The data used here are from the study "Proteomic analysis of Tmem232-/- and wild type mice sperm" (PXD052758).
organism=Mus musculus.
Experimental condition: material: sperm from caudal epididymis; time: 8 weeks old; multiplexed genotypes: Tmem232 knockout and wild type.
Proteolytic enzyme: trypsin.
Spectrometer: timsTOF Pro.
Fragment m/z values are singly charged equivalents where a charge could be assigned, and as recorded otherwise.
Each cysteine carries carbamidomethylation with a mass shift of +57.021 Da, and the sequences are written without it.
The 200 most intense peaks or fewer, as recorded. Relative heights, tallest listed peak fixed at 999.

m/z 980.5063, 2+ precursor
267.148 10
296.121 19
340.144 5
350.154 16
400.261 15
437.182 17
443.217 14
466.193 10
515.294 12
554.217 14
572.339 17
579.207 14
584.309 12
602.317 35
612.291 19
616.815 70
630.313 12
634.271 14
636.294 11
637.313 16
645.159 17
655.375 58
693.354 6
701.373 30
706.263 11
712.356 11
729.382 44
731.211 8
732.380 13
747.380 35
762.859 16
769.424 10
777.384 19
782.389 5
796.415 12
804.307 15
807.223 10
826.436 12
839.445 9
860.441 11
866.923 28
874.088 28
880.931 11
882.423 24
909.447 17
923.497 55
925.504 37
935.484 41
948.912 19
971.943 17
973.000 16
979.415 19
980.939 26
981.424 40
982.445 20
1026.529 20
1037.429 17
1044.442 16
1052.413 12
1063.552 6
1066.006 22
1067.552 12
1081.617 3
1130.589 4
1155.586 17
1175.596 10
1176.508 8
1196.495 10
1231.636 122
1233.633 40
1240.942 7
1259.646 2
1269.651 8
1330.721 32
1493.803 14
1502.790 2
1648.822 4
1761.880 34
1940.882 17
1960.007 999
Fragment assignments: 400.261 -> y3 +KPR; 515.294 -> y4 +D; 701.373 -> y5 +W; 935.484 -> y7 +PH; 1063.552 -> y8 +Q; 1231.636 -> y10 +PA; 1330.721 -> y11 +V; 1502.790 -> y13 +TA; 630.313 -> b6; 729.382 -> b7 +V; 826.436 -> b8 +P; 1259.646 -> b12; 612.291 -> b6-H2O; 712.356 -> b7-NH3; 602.317 -> a6; 1960.007 -> precursor
Possible peptides:
- LEQSTAVPAQPHWDKPR | 90%
Calculated mass: 1958.9963 Da
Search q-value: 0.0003
Source protein: Presequence protease, mitochondrial (Pitrm1, Q8K411)
Location: 291-307
Neutral mass: 1958.998 Da